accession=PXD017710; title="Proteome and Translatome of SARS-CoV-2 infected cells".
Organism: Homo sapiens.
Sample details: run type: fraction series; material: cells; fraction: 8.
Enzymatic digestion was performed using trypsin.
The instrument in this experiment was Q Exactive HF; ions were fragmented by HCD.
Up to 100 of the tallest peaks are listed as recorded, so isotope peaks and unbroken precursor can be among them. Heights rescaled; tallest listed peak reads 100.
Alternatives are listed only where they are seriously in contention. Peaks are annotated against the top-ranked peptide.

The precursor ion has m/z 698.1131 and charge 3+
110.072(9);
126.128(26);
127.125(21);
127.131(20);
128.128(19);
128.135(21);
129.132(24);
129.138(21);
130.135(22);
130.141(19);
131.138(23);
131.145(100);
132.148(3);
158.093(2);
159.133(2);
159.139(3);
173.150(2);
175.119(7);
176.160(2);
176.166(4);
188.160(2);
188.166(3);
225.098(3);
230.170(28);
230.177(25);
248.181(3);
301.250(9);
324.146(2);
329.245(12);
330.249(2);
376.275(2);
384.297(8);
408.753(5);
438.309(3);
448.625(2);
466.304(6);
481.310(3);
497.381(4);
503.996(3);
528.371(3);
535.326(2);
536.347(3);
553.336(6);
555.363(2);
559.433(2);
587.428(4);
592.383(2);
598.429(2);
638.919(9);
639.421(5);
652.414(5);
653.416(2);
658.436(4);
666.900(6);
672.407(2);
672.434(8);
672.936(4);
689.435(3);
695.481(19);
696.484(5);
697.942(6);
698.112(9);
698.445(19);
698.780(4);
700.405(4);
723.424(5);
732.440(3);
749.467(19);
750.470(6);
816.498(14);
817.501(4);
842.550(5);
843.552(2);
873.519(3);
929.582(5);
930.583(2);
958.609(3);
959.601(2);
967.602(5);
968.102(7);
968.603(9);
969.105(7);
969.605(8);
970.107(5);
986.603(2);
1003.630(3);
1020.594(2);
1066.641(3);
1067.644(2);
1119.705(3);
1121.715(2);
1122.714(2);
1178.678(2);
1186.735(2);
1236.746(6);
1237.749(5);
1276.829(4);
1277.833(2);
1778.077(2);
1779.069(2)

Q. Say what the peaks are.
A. y1 at 175.12, y5 at 555.36, y6 at 652.41, y7 at 749.47, y10 at 1276.83, y10²⁺ at 638.92, b1 at 587.43, b4 at 816.50, b4²⁺ at 408.75, b5 at 873.52, b6 at 986.60, b7²⁺ at 672.43, b13²⁺ at 959.60, y1-NH3 at 158.09, y7-NH3 at 732.44, a1 at 559.43, a6 at 958.61, precursor³⁺ at 698.11, internal GIK[+229.1629] at 528.37, tag ion at 230.17, reporter at 126.13, reporter at 127.13, reporter at 127.13, reporter at 128.13, reporter at 128.14, reporter at 129.13, reporter at 129.14, reporter at 130.14, reporter at 130.14, reporter at 131.14, reporter at 131.15, reporter iso1 at 132.15, y10²⁺ iso1 at 639.42, y6 iso1 at 653.42, b7²⁺ iso1 at 672.94, precursor³⁺ iso1 at 698.45, precursor³⁺ iso2 at 698.78, y7 iso1 at 750.47, b4 iso1 at 817.50, y10 iso1 at 1277.83

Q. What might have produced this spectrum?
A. [+229.1629]-K[+229.1629]GGDGIK[+229.1629]PPPIIGR
Match confidence: confident, 99%

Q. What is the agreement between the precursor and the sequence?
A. The calculated m/z comes out at 698.1118, for an error of +1.8 ppm.